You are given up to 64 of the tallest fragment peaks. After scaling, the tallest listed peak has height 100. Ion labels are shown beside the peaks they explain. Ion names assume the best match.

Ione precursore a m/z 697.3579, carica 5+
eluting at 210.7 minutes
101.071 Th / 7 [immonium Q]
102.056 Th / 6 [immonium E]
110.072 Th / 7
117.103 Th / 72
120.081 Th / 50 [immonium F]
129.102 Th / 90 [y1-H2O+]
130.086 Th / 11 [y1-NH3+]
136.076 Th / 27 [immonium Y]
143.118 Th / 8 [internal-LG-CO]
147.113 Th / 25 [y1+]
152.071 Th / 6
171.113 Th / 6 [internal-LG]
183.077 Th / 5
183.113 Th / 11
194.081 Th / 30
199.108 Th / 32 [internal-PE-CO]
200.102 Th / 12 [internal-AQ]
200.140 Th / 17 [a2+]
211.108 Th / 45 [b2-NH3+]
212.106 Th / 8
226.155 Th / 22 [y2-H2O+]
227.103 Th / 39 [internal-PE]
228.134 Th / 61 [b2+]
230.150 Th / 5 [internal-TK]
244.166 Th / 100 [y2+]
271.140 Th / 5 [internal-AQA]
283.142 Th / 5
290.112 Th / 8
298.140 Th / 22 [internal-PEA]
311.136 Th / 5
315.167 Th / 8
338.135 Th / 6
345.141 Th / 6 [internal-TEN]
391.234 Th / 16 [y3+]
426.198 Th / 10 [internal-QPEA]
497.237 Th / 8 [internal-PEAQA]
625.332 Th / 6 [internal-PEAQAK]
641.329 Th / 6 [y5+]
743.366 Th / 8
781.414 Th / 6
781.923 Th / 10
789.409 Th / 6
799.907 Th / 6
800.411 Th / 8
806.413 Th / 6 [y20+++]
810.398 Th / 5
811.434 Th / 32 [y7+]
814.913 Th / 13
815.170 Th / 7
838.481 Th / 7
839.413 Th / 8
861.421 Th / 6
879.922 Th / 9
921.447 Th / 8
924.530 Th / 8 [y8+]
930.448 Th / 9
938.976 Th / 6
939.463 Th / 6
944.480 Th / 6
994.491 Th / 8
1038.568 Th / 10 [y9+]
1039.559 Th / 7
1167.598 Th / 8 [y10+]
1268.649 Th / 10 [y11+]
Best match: VQPEAQAKVDVFREDLC[Carbamidomethyl]TKTENLLGSYFPK
Match confidence: 90%
Mods: carbamidomethylation on C17 | Calculated mass: 3481.7552 Da | Share of listed intensity explained: 69% | Protein match: Proteasome activator complex subunit 1 (PSME1, Q06323) | Protein positions: 6-35 | Species: Homo sapiens | Precursor neutral mass: 3481.753 Da | Stretches of unproven order: V1-Q2, P3-D10, V11-K19, L24-G25, S26-Y27

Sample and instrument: Sample: Homo sapiens. Sample conditions: material: peripheral blood mononuclear cells; treatment: inflammatory stimulation; extract: cytoplasmic protein fraction; method: Q Exactive, shotgun LC-MS/MS. Digestion protease: trypsin. Fragmented using HCD.